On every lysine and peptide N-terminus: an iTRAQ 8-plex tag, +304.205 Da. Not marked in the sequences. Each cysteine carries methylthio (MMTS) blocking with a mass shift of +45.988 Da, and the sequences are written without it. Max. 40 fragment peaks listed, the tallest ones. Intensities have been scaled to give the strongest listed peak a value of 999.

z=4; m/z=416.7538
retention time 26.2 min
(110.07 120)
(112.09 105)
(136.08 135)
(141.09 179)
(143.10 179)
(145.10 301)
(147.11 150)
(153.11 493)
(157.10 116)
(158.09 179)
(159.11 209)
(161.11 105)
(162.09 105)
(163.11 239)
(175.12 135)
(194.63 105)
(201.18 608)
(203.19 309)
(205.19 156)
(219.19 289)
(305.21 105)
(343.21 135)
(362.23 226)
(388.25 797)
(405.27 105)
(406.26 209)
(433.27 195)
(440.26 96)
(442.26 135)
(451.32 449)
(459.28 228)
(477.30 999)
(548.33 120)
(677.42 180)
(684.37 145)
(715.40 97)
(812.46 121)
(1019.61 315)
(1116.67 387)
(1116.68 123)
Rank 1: TAAPSVRPEK - 0.99
Backbone bonds with an ion: 6 of 9
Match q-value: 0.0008
Ion assignments:
451.32 → y(1)
677.42 → y(3)
1019.61 → y(6)
1116.67 → y(7)
406.26 → b(1)
477.30 → b(2)
548.33 → b(3)
459.28 → b(2)-H2O
440.26 → internal-PSVR

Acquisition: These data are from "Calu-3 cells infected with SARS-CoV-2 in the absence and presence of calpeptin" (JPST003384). Derived from Homo sapiens. Experimental condition: strain: Calu-3; material: cells. The sample was digested using trypsin. Instrument for these spectra: TripleTOF 5600.